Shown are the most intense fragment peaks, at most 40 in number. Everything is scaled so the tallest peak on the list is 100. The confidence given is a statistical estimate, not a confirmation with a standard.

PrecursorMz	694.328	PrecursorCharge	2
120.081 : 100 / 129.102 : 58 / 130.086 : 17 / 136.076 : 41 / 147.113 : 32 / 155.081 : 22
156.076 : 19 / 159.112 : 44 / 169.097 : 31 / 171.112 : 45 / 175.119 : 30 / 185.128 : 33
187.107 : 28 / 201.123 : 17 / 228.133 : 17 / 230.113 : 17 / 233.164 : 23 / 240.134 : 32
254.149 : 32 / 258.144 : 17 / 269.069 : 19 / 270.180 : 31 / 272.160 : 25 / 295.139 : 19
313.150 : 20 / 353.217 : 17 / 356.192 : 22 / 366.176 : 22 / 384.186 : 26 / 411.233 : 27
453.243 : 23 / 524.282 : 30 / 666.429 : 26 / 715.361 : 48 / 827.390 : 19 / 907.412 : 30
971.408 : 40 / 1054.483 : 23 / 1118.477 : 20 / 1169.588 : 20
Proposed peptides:
#1 LGVFSEM[Oxidation]EANFK [probable]
Modified residues: oxidation on M7 | Theoretical neutral mass: 1386.6490 Da | Explained intensity: 34% | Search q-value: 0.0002 | From protein: Acidic fibroblast growth factor intracellular-binding protein (FIBP, O43427) | Order not shown by the fragments: L1-G2, S5-F11
Labelled peaks:
F immonium: 120.081
y1-H2O: 129.102
y1-NH3: 130.086
y1: 147.113
b2: 171.112
b3: 270.180
y8-CH4SO: 907.412
y8: 971.408
y9-CH4SO: 1054.483
y9: 1118.477

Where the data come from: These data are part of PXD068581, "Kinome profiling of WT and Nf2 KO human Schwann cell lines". The origin of the sample is Homo sapiens. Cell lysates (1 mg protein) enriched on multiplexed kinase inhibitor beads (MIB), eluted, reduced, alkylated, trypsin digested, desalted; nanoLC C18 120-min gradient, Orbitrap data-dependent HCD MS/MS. Sample details: strain: hTERT ipn02.3 2lambda Schwann cell line; material: cultured Schwann cells; genotype: NF2 knockout; clone: NF2 knockout clone 3; medium: DMEM with 10% fetal bovine serum; extract: multiplexed kinase inhibitor bead (MIB) enrichment. Protease: trypsin. MS/MS on Q Exactive HF, fragmentation by HCD.